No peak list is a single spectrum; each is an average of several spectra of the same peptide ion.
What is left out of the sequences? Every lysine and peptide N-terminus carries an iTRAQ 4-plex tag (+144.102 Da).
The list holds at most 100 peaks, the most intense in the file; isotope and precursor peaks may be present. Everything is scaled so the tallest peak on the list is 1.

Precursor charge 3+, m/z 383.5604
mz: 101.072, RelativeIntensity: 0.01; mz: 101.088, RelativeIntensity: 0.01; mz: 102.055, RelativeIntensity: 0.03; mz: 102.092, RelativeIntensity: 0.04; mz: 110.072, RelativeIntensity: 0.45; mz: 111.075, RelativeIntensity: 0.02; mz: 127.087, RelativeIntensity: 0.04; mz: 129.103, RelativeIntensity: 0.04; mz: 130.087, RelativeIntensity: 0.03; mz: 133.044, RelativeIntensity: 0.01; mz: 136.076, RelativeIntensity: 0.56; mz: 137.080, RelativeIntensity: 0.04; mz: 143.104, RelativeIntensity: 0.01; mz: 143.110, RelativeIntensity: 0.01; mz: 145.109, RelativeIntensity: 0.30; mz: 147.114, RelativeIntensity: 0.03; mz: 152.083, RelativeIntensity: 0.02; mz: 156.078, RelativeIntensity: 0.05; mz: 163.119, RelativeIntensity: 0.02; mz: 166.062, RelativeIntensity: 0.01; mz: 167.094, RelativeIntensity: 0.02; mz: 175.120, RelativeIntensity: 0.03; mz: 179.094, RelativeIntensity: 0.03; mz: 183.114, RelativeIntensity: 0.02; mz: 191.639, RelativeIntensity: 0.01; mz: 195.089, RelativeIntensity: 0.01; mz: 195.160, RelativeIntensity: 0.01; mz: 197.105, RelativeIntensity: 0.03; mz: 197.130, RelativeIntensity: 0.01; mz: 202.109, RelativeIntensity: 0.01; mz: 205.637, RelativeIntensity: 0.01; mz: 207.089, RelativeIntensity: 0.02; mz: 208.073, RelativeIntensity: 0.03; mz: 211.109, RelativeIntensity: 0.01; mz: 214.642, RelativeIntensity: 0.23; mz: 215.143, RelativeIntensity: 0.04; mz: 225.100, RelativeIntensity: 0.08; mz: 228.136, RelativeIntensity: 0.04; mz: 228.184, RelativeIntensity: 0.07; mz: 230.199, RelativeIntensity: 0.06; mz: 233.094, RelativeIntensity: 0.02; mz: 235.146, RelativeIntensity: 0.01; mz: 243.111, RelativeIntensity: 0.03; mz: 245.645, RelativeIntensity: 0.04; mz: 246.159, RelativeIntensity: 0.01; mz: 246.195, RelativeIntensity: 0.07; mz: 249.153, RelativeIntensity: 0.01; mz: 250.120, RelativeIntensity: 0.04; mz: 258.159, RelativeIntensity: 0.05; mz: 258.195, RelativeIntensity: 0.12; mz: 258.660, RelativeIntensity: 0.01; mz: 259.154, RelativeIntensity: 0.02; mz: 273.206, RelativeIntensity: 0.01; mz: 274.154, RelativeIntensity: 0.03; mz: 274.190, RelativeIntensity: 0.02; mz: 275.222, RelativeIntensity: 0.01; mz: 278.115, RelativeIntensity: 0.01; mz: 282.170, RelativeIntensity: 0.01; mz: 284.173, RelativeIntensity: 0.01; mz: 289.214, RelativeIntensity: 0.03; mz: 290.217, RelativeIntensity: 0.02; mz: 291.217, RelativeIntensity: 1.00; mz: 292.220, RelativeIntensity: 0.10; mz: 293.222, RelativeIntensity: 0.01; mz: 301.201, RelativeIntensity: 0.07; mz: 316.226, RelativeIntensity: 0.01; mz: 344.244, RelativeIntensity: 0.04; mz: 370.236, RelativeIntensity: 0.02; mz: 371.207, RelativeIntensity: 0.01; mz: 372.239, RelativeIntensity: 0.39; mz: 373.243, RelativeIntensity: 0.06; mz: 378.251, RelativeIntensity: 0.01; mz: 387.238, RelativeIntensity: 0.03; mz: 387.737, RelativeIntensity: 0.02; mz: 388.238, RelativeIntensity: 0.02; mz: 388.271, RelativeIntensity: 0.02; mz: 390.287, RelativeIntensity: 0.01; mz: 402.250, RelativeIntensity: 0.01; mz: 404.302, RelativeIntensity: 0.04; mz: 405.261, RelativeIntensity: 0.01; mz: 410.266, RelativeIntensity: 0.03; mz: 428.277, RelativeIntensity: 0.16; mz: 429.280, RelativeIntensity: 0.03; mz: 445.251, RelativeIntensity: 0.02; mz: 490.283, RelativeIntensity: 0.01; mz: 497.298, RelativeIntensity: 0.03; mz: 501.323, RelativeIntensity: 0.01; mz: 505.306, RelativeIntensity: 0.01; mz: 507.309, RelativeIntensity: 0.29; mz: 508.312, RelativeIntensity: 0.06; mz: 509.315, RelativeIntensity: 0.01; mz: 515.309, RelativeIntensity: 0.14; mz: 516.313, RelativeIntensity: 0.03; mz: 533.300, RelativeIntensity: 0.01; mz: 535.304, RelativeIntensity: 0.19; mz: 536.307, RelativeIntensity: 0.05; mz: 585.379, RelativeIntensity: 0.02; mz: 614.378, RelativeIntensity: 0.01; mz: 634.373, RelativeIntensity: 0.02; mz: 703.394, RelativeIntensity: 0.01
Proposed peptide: LNYVSHK
ID confidence: 99%
Calculated monoisotopic mass: 1147.6593 Da | Matched intensity: 78% | Residues whose order the peaks leave open: none
Fragment annotation:
Imm-H 110.072
Imm-H isotope 111.075
Imm-Y 136.076
Imm-Y isotope 137.080
whole tag 145.109
int SH-CO 197.105
int SH-H2O 207.089
y2++ 214.642
y2++ isotope 215.143
int SH 225.100
a1 230.199
y3-H2O++ 249.153
int NY-CO 250.120
y3++ 258.159
b1 258.195
y3++ isotope 258.660
y1-H2O 273.206
y1-NH3 274.190
int NY 278.115
y1 291.217
y1 isotope 292.220
y1 2nd isotope 293.222
a2 344.244
b2 372.239
b2 isotope 373.243
y2-H2O 410.266
y2 428.277
y2 isotope 429.280
y3-H2O 497.298
a3 507.309
a3 isotope 508.312
a3 2nd isotope 509.315
y3 515.309
y3 isotope 516.313
b3 535.304
b3 isotope 536.307
y4 614.378
b4 634.373
b5-H2O 703.394

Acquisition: The material is from Plasmodium falciparum. Peptides were fragmented with HCD.